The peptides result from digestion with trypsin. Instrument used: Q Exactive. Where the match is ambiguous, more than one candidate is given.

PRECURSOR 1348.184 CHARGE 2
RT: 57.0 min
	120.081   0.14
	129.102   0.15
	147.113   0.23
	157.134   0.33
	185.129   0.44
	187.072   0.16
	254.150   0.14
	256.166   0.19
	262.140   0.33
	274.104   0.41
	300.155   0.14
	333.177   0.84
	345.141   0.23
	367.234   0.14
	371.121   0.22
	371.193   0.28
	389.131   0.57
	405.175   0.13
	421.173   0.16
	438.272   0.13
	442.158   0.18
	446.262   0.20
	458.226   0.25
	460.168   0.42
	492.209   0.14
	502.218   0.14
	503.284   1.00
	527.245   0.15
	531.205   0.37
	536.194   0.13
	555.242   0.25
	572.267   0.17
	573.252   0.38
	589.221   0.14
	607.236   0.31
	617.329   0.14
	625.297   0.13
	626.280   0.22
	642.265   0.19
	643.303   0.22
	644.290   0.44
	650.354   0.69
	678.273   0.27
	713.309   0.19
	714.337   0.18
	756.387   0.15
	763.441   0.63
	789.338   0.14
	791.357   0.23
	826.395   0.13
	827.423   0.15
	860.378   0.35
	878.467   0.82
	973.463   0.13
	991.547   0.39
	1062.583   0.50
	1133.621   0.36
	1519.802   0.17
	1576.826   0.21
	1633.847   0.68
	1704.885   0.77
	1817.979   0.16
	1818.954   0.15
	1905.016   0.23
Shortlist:
1. AIADSDAFSIAGGGDTLAAIDLFGIADK	confident, 99%
Formula: C119H187N29O42
Calculated monoisotopic mass: 2694.3388 Da
Intensity explained: 72%
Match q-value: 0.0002
Peak assignments: 147.113 (y1), 262.140 (y2), 333.177 (y3), 446.262 (y4), 503.284 (y5), 650.354 (y6), 763.441 (y7), 878.467 (y8), 991.547 (y9), 1062.583 (y10), 1133.621 (y11), 1519.802 (y15), 1576.826 (y16), 1633.847 (y17), 1704.885 (y18), 1817.979 (y19), 1905.016 (y20), 185.129 (b2), 256.166 (b3), 371.193 (b4), 458.226 (b5), 573.252 (b6), 644.290 (b7), 791.357 (b8), 129.102 (y1-H2O), 555.242 (b6-H2O), 626.280 (b7-H2O), 860.378 (b9-H2O), 973.463 (b10-H2O), 157.134 (a2), 187.072 (int AD), 274.104 (int ADS), 300.155 (int IAD), 389.131 (int ADSD), 421.173 (int SDAF), 120.081 (F immonium)